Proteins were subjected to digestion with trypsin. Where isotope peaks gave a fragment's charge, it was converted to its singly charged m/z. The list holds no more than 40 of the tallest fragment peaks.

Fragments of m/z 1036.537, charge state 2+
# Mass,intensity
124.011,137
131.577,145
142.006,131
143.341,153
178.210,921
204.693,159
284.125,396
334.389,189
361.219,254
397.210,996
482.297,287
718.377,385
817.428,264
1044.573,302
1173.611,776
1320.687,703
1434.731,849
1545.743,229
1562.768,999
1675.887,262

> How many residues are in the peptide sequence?
It contains 18 residues.

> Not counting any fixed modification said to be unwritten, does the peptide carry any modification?
No, there is none to report.

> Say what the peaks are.
ion	m/z
int. PAD	284.125
y3	361.219
b4	397.210
y6	718.377
y9	1044.573
y10	1173.611
y11	1320.687
y12	1434.731
y13-NH3	1545.743
y13	1562.768
y14	1675.887

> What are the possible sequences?
1) LPADIQNFENLVELDVSR (prob. 0.99)

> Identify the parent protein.
Protein lap4 isoform X1 (LOC118269574, A0A9R0ED79, Spodoptera frugiperda), residues 74 to 91; number of other genes with the same peptide: 2.